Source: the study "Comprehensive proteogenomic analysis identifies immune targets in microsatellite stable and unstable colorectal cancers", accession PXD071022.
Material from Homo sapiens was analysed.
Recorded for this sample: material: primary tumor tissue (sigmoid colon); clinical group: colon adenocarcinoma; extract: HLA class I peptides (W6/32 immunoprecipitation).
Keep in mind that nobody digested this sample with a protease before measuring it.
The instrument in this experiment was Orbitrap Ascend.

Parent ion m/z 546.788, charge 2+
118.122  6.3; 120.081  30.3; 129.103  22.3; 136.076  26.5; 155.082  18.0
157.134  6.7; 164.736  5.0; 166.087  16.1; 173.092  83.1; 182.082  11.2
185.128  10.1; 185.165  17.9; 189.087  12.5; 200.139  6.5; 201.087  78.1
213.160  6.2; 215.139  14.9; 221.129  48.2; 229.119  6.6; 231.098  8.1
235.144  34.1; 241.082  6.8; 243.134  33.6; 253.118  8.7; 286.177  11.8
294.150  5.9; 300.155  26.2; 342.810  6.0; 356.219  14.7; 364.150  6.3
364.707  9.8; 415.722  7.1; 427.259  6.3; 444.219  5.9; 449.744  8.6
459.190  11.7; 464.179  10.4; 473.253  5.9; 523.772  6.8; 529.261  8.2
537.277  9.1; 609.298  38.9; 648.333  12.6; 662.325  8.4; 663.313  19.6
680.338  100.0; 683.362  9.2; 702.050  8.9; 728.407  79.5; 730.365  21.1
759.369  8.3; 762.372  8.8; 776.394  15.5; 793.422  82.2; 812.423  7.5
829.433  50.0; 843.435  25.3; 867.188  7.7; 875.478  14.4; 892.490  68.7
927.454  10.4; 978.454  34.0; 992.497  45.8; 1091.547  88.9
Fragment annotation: 166.087 y1 | 253.118 y2 | 609.298 y5 | 680.338 y6 | 793.422 y7 | 892.490 y8 | 201.087 b2 | 300.155 b3 | 464.179 y4-NH3 | 662.325 y6-H2O | 663.313 y6-NH3 | 776.394 y7-NH3 | 173.092 a2 | 157.134 IA-CO internal | 185.128 IA internal | 185.165 VI-CO internal | 200.139 AK internal | 213.160 VI internal | 229.119 EV internal | 444.219 KNNS internal | 120.081 imm F
Sequence: AEVIAKNNSF - 99%
Modifications: none | Chemical formula: C48H77N13O16 | Explained intensity: 45% | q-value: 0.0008 | Protein match: DNA mismatch repair protein Msh2 (MSH2, P43246) | Location: 913-922 | Protein's organism: Homo sapiens | Observed mass: 1091.561 Da